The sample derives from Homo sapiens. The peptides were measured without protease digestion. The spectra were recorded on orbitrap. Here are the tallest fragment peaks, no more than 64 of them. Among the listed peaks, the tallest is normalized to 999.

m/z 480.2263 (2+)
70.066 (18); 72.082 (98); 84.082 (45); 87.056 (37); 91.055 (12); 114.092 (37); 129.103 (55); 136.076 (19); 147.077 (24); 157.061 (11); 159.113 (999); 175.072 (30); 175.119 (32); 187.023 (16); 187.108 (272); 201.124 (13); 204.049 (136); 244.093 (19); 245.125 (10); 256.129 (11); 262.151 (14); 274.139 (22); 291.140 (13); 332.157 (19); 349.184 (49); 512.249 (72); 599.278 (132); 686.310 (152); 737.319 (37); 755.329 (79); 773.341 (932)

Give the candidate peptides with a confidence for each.
SVSSSYSSR 99%

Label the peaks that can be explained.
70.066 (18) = ?; 72.082 (98) = Imm-V; 84.082 (45) = ?; 87.056 (37) = ?; 91.055 (12) = ?; 114.092 (37) = ?; 129.103 (55) = ?; 136.076 (19) = Imm-Y; 147.077 (24) = int(SS-28); 157.061 (11) = int(SS-18); 159.113 (999) = a2; 175.072 (30) = int(SS); 175.119 (32) = y1; 187.023 (16) = ?; 187.108 (272) = b2; 201.124 (13) = ?; 204.049 (136) = ?; 244.093 (19) = ?; 245.125 (10) = y2-17; 256.129 (11) = b3-18; 262.151 (14) = y2; 274.139 (22) = b3; 291.140 (13) = y5-18^2; 332.157 (19) = y3-17; 349.184 (49) = y3; 512.249 (72) = y4; 599.278 (132) = y5; 686.310 (152) = y6; 737.319 (37) = ?; 755.329 (79) = y7-18; 773.341 (932) = y7